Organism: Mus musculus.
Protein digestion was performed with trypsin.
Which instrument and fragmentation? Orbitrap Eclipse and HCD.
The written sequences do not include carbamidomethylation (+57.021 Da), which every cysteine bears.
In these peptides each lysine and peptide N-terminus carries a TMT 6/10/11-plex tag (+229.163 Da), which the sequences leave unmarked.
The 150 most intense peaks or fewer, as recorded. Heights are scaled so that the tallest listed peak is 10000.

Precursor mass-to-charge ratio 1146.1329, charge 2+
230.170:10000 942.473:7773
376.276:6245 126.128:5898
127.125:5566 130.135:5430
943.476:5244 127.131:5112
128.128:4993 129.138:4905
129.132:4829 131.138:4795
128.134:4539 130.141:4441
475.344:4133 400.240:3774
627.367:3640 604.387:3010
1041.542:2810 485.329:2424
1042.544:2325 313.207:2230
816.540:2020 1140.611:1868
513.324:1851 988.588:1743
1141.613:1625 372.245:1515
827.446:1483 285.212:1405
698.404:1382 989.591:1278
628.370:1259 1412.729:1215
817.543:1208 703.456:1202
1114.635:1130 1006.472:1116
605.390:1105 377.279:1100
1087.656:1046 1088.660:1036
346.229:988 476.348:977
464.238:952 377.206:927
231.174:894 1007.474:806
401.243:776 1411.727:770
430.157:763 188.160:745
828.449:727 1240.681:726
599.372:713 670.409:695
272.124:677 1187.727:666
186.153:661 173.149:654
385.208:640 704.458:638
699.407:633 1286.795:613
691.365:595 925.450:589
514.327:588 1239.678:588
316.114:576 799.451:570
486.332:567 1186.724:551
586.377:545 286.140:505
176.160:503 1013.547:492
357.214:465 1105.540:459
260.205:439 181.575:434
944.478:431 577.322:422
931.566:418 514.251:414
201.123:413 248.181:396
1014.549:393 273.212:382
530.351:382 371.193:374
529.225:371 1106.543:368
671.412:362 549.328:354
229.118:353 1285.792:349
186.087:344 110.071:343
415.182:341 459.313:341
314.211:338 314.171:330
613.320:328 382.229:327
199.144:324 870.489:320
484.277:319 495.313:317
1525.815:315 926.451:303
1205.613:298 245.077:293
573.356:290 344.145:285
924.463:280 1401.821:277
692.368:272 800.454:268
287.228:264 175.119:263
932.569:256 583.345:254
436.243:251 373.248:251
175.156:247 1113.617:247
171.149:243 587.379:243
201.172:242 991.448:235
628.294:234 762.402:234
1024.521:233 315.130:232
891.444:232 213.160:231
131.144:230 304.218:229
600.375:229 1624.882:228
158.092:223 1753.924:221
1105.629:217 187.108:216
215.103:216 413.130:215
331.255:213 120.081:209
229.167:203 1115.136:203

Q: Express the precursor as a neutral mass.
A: Subtract 1.00728 from the m/z and multiply the result by 2: 2290.251 Da.

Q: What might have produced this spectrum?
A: {"M[Oxidation]SINAEDVVVGDLVEVK": 0.99}

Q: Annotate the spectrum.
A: 230.170: tag ion, 942.473: b(7)-CH4SO, 376.276: y(1), 126.128: reporter ion, 127.125: reporter ion, 130.135: reporter ion, 943.476: b(7)-CH4SO iso1, 127.131: reporter ion, 128.128: reporter ion, 129.138: reporter ion, 129.132: reporter ion, 131.138: reporter ion, 128.134: reporter ion, 130.141: reporter ion, 475.344: y(2), 400.240: b(2)-CH4SO, 627.367: b(4)-CH4SO, 604.387: y(3), 1041.542: b(8)-CH4SO, 1042.544: b(8)-CH4SO iso1, 816.540: y(5), 1140.611: b(9)-CH4SO, 513.324: b(3)-CH4SO, 988.588: y(7), 1141.613: b(9)-CH4SO iso1, 827.446: b(6)-CH4SO, 698.404: b(5)-CH4SO, 989.591: y(7) iso1, 628.370: b(4)-CH4SO iso1, 1412.729: b(12)-CH4SO iso1, 817.543: y(5) iso1, 703.456: y(4), 1006.472: b(7), 605.390: y(3) iso1, 377.279: y(1) iso1, 1087.656: y(8), 1088.660: y(8) iso1, 476.348: y(2) iso1, 464.238: b(2), 377.206: b(1), 231.174: tag ion iso1, 1007.474: b(7) iso1, 401.243: b(2)-CH4SO iso1, 1411.727: b(12)-CH4SO, 430.157: internal NAED, 828.449: b(6)-CH4SO iso1, 1240.681: b(10)-CH4SO iso1, 272.124: internal VGD, 1187.727: y(9) iso1, 385.208: internal VGDL, 704.458: y(4) iso1, 699.407: b(5)-CH4SO iso1, 691.365: b(4), 514.327: b(3)-CH4SO iso1, 1239.678: b(10)-CH4SO, 316.114: internal AED, 1186.724: y(9), 586.377: y(3)-H2O, 286.140: internal GDL, 1105.540: b(8), 944.478: b(7)-CH4SO iso2, 577.322: b(3), 931.566: y(6), 371.193: internal VVGD, 1106.543: b(8) iso1, 549.328: a(3), 1285.792: y(10), 415.182: internal AEDV, 314.171: internal DVV, 344.145: internal EDV, 692.368: b(4) iso1, 932.569: y(6) iso1, 436.243: a(2), 587.379: y(3)-H2O iso1, 762.402: b(5), 315.130: internal NAE, 891.444: b(6), 131.144: reporter ion